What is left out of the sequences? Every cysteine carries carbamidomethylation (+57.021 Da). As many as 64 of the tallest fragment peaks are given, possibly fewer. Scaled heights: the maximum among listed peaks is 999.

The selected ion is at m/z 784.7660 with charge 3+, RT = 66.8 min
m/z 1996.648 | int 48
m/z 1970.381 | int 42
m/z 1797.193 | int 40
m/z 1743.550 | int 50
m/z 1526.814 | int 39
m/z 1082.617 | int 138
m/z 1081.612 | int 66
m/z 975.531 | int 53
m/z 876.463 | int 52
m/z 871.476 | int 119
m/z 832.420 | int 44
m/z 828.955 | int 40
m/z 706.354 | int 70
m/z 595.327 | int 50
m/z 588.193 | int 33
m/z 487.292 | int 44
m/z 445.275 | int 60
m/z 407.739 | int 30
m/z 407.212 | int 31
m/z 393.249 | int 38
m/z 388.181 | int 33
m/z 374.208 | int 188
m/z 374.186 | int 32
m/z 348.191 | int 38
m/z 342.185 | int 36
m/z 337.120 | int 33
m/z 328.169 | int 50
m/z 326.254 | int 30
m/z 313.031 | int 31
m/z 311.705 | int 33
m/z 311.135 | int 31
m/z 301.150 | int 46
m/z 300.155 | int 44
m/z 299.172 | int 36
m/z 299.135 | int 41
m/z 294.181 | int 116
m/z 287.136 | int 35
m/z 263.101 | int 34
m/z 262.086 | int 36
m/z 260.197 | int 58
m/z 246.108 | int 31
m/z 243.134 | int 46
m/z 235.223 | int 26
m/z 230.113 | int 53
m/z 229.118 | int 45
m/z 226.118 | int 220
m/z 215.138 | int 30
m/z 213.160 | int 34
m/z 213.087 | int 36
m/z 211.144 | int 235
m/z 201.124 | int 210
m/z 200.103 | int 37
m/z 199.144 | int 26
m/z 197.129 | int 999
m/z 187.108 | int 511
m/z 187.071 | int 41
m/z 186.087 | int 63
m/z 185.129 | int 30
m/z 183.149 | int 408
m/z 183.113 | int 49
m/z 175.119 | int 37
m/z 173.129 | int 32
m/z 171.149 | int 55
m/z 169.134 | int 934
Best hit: SVVTQASSAIPVMPLYIAMVFK, 90%
Modifications: none
Elemental formula: C109H178N24O29S2
Calculated mass: 2351.2633 Da
Precursor mass error: +5.5 ppm
Matched intensity: 38%
Protein match: Enoyl-[acyl-carrier-protein] reductase [NADH] (fabV, A0A191W4L6)
Residues: 272-293
Protein's organism: Vibrio anguillarum
Precursor neutral mass: 2351.276 Da
Explained peaks: 197.129 is y3++, 187.108 is b2, 374.208 is int PLY, 871.476 is y7, 294.181 is y2, 1081.612 is y9, 328.169 is int PVM, 595.327 is y5, 301.150 is int TQA, 487.292 is int PLYI, 348.191 is int YIA, 393.249 is y3, 342.185 is int MPL, 287.136 is int QAS, 388.181 is int TQAS, 246.108 is int ASS

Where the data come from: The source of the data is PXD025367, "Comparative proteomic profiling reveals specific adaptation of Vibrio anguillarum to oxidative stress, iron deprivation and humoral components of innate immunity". Origin (species): Vibrio anguillarum. Enzymatic digestion was performed using trypsin. Mass spectrometer Q Exactive, fragmentation HCD.